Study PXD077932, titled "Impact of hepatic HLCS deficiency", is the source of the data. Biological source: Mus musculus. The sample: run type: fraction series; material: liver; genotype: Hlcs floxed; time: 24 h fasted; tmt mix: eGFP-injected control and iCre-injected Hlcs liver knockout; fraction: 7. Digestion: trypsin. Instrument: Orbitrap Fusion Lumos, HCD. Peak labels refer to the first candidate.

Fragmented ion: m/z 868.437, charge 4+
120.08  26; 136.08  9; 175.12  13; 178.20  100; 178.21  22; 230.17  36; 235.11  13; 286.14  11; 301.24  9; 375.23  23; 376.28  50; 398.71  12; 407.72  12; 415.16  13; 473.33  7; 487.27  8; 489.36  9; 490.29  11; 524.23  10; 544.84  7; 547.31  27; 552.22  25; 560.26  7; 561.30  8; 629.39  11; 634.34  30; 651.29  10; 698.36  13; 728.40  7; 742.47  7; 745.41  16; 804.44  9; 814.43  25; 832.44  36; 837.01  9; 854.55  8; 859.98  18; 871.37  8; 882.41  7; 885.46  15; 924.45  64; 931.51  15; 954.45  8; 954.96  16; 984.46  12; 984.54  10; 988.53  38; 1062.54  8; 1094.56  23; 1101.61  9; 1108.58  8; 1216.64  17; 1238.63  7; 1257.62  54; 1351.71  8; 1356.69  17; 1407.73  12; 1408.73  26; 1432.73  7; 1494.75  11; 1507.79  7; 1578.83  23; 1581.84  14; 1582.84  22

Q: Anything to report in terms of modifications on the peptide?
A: Yes, list a TMT 6/10/11-plex tag on the N-terminus.

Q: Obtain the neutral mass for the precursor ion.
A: The expression (m/z − 1.00728) × 4 evaluates to 3469.719 Da.

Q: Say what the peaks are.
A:
- 175.12: y1
- 375.23: y3
- 561.30: y5
- 698.36: y6
- 924.45: y8
- 1094.56: y10
- 1257.62: y11
- 1356.69: y12
- 954.45: y17 2+
- 490.29: b2
- 547.31: b3
- 745.41: b5
- 832.44: b6
- 931.51: b7
- 988.53: b8
- 1101.61: b9
- 1216.64: b10
- 814.43: b6-H2O
- 1432.73: b12-H2O
- 804.44: a6
- 235.11: int FS
- 286.14: int PTS
- 415.16: int PGME
- 552.22: int PGMEH
- 651.29: int PGMEHV
- 120.08: imm(F)
- 136.08: imm(Y)
- 230.17: tag ion
- 954.96: y17 2+ M+1

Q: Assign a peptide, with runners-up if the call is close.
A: (tmt)-PYGPTSVGLDFSLPGMEHVYGIPEHADSLR, confident, 99%

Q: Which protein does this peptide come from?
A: Neutral alpha-glucosidase AB (Ganab, Q8BHN3), residues 238 to 267.